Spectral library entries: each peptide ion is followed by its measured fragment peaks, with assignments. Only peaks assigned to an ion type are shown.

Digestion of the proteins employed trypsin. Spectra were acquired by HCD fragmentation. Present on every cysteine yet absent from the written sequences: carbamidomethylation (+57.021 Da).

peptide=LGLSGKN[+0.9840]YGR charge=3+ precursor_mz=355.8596
* 84.081 ... 3 imm K-NH3
* 86.097 ... 100 imm L/I
* 143.118 ... 16 a2
* 171.113 ... 12 b2
* 173.128 ... 2 int LS-CO
* 175.119 ... 2 y1
* 186.123 ... 5 int GK
* 201.123 ... 1 int LS
* 232.140 ... 3 y2
* 258.143 ... 2 int GLS
* 273.155 ... 3 int SGK
* 319.667 ... 2 y5(2+)
* 348.176 ... 4 y6(2+)
* 382.687 ... 1 y7-H2O(2+)
* 388.181 ... 2 int SGKN[+0.9840]
* 391.692 ... 24 y7(2+)
* 395.203 ... 17 y3
* 448.234 ... 10 y8(2+)
* 467.739 ... 4 y9-H2O(2+)
* 476.745 ... 49 y9(2+)
* 510.230 ... 17 y4
* 638.324 ... 2 y5
* 695.346 ... 5 y6
* 782.376 ... 9 y7
Reliability: secure, 99%